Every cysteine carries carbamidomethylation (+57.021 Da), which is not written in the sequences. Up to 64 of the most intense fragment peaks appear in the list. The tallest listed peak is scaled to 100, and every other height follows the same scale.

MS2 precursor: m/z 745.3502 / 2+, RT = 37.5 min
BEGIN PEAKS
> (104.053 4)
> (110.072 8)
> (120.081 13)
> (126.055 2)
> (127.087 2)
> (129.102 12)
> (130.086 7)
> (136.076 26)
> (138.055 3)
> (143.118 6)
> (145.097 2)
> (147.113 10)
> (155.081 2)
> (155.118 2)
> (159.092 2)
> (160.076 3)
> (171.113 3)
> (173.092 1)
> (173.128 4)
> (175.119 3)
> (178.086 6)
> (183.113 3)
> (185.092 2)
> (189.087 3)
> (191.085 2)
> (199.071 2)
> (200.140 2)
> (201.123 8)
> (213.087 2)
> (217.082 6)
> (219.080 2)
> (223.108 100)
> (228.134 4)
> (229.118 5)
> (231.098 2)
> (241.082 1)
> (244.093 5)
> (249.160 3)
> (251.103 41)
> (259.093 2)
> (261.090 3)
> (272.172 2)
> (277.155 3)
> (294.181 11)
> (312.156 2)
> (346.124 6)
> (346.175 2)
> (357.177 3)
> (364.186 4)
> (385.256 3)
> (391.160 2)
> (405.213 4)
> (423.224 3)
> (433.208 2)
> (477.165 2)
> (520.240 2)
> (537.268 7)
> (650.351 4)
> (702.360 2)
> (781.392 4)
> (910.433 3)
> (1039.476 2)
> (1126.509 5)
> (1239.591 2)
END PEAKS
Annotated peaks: 147.113 -> y1 +K, 294.181 -> y2 +F, 423.224 -> y3 +E, 537.268 -> y4 +N, 650.351 -> y5 +L, 781.392 -> y6 +M, 910.433 -> y7 +E, 1039.476 -> y8 +E, 520.240 -> y8^2, 1126.509 -> y9 +S, 1239.591 -> y10 +L, 251.103 -> b2 +SY, 364.186 -> b3 +L, 129.102 -> y1-H2O, 130.086 -> y1-NH3, 277.155 -> y2-NH3, 405.213 -> y3-H2O, 346.175 -> b3-H2O, 433.208 -> b4-H2O, 223.108 -> a2, 173.128 -> internal LS-CO, 183.113 -> internal LS-H2O, 189.087 -> internal SE-CO, 199.071 -> internal SE-H2O, 200.140 -> internal LN-CO, 201.123 -> internal LS, 217.082 -> internal SE, 228.134 -> internal LN, 231.098 -> internal EE-CO, 241.082 -> internal EE-H2O, 244.093 -> internal NE, 259.093 -> internal EE, 261.090 -> internal EM, 346.124 -> internal SEE, 357.177 -> internal LNE, 391.160 -> internal NEF, 477.165 -> internal SEEM, 104.053 -> imm M, 120.081 -> imm F, 136.076 -> imm Y
Peptide call: SYLSEEMLNEFK
Chance of being right: 0.99
Close rivals: nothing close
Modified residues: none
Elemental formula: C66H100N14O23S
Calculated monoisotopic mass: 1488.6806 Da
Precursor error: +3.5 ppm
Neutral mass: 1488.686 Da
Order not fixed by the main ion series: S1-Y2

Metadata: Experimental condition: organism: Vibrio anguillarum. Enzyme used for proteolysis: trypsin. Instrument: Q Exactive (fragmentation by HCD).